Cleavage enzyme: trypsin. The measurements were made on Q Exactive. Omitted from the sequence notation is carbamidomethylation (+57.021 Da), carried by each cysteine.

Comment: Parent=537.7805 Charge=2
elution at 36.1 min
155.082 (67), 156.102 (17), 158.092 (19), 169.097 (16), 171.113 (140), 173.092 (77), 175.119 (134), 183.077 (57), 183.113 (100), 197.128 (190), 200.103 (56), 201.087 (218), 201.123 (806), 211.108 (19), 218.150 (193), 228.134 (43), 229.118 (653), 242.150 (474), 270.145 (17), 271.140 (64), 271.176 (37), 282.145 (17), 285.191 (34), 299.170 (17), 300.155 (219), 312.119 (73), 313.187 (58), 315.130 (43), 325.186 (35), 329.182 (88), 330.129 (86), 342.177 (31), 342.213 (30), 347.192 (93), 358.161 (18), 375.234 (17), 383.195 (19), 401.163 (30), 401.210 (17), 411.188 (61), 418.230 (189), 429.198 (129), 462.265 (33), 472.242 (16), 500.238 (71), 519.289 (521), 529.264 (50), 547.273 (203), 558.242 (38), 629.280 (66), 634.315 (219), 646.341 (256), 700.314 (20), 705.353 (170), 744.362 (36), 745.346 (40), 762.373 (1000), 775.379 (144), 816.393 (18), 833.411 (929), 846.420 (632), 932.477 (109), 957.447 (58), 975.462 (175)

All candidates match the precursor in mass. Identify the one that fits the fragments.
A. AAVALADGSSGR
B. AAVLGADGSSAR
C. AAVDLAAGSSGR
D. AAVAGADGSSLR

The answer is D. Count of matched b and y ions: 6 for A, 4 for B, 4 for C and 11 for D.

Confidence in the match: 99%
Annotation:
762.373  y8
833.411  y9
201.123  internal SL
519.289  y5
242.150  b3
634.315  y6
705.353  y7
171.113  internal AV
175.119  y1
932.477  y10
183.113  internal SL-H2O
313.187  b4
200.103  internal AGA
529.264  parent-NH3(2+)
228.134  internal VAG
315.130  internal AGAD
745.346  y8-NH3
271.176  y2-NH3
744.362  y8-H2O
285.191  a4
462.265  y4
158.092  y1-NH3
299.170  internal AVAG
375.234  y3
Likely interfering peptide: VEAEVEAEAK/2 at m/z 537.77, with y2 218.150, b2 229.118, b3 300.155, y3 347.192, y4 418.230, b4 429.198, y5 547.273, y6 646.341, y7 775.379, y8 846.420, y9 975.462